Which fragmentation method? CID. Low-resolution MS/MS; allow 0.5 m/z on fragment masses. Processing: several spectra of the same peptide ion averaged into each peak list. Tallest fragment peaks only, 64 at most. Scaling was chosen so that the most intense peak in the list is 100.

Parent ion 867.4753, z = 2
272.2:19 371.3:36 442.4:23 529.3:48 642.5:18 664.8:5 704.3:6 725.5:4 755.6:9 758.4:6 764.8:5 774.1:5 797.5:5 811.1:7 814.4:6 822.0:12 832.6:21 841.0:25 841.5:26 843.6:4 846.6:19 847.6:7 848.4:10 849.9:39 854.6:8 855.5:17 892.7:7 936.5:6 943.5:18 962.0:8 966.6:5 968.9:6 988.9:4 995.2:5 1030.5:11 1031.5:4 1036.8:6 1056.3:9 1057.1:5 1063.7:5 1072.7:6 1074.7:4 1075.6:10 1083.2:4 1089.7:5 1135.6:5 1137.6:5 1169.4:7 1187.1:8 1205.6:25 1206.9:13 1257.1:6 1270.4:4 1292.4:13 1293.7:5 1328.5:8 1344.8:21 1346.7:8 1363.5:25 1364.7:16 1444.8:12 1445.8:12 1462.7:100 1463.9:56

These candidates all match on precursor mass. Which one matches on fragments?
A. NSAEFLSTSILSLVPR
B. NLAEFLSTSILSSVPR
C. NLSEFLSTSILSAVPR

Candidate C. How many b and y ions match? 8 for A, 4 for B and 14 for C.

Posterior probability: 99%
Matched peaks: {"y2": 272.2, "y3": 371.3, "y4": 442.4, "y5": 529.3, "y6": 642.5, "b6": 704.3, "y7": 755.6, "y9": 943.5, "y10": 1030.5, "y10 iso1": 1031.5, "b10-H2O": 1074.7, "b10-NH3": 1075.6, "b11": 1205.6, "b12": 1292.4, "b13-NH3": 1346.7, "b13": 1363.5, "b13 iso1": 1364.7, "b14-H2O": 1444.8, "b14": 1462.7}